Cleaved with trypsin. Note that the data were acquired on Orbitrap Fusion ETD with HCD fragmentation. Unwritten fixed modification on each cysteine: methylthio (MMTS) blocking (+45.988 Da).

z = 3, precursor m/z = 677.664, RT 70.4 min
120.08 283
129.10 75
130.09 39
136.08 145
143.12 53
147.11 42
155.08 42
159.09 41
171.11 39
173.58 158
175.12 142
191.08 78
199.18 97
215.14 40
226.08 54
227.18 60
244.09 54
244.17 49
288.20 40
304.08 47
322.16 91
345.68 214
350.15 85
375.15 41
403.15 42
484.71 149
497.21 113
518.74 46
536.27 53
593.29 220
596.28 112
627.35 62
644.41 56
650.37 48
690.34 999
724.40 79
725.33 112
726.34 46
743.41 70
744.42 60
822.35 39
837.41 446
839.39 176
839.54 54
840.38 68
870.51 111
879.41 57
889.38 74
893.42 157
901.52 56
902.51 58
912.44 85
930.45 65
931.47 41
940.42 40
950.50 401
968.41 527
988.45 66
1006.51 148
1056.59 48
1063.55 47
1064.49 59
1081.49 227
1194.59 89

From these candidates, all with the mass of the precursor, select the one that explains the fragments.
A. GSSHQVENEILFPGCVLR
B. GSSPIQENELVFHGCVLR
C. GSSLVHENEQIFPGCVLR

Answer: A

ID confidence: 99%
Ions assigned:
120.08,imm. F
155.08,int PG
175.12,y1
199.18,int IL-CO
226.08,int EN-H2O
227.18,int IL
244.09,int EN
288.20,y2
304.08,int PGC
345.68,y6++
403.15,int PGCV
484.71,b9++
497.21,b5
536.27,y4
593.29,y5
596.28,b6
690.34,y6
725.33,b7
837.41,y7
940.42,a9
950.50,y8
968.41,b9
1081.49,b10
1194.59,b11